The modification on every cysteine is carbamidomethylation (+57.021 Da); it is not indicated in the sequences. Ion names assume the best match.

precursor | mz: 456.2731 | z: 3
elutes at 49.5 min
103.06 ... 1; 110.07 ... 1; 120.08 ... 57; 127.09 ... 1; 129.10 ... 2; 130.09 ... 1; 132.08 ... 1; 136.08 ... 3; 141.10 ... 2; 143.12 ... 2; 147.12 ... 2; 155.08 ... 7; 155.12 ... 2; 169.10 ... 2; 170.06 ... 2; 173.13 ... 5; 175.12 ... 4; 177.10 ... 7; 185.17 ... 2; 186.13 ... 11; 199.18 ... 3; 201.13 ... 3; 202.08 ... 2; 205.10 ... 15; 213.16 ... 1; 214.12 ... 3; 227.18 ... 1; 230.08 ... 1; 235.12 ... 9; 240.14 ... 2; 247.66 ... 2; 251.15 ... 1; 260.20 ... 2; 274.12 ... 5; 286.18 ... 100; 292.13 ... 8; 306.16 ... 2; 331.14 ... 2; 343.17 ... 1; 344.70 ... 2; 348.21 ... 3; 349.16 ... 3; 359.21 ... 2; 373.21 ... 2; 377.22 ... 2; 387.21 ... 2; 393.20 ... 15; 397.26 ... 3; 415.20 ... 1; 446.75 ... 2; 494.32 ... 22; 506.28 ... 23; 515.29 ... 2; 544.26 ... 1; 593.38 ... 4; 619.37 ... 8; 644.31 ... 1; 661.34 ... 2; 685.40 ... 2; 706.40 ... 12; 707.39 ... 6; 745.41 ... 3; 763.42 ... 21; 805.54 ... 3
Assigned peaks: y1 (147.12), y2 (260.20), y3 (397.26), y4 (494.32), y4++ (247.66), y5 (593.38), y7 (805.54), b2 (214.12), b4 (415.20), b6 (661.34), y1-H2O (129.10), y1-NH3 (130.09), b5-H2O (544.26), b6-NH3 (644.31), a2 (186.13), int. NSF-H2O (331.14), int. PHI (348.21), int. NSF (349.16), H immonium (110.07), F immonium (120.08)
Candidate peptides:
1. NVNSFVLVPHIK, 0.99
Precursor mass error: +15.0 ppm
Matched intensity: 29%
Backbone bonds with an ion: 9 of 11
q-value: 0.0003
Protein: PD-(D/E)XK motif protein (MX635_10175, A0AAW8REZ8)
Location: 5-16
Taxon: Carnobacterium divergens

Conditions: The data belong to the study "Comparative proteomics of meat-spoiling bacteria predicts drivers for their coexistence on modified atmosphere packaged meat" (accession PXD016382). Experimental condition: material: bacterial cells; medium: meat simulation medium; time: exponential growth phase. Peptides were produced with trypsin as the protease. MS2 spectra: HCD, acquired on Q Exactive HF-X.